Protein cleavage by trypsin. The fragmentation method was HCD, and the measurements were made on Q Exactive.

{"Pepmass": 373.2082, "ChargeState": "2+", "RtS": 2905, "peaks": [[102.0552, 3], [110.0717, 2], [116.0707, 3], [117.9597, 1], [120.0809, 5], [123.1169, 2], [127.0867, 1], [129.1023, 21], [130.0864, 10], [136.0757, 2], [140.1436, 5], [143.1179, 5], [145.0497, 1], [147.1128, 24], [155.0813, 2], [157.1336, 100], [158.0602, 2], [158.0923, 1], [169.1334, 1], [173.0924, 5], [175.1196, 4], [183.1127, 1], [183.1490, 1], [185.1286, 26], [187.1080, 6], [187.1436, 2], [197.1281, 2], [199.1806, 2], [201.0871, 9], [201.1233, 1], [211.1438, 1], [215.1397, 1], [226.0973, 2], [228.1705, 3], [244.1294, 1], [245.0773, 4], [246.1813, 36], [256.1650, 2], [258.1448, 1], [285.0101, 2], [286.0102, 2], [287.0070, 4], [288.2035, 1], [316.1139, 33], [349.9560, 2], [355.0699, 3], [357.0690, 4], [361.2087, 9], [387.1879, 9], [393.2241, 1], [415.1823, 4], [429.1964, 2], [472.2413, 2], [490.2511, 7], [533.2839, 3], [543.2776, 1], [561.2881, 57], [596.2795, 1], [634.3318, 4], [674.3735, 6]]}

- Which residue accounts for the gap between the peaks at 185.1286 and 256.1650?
  Difference 71.0364, in line with alanine (A) (residue mass 71.0371).

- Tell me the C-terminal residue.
  Lysine [K].

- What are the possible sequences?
  ALAEDVK
Reliability: 99%

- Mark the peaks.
  102.0552: immonium E
129.1023: y1-H2O
130.0864: y1-NH3
147.1128: y1
157.1336: a2
173.0924: internal-AE-CO
185.1286: b2
201.0871: internal-AE
228.1705: a3
245.0773: internal-ED
246.1813: y2
256.1650: b3
316.1139: internal-AED
361.2087: y3
415.1823: internal-AEDV
429.1964: internal-LAED
472.2413: y4-H2O
490.2511: y4
543.2776: y5-H2O
561.2881: y5
674.3735: y6

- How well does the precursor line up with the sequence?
  The computed m/z is 373.2082; the error is therefore +0.1 ppm.

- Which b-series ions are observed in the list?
  b2 and b3.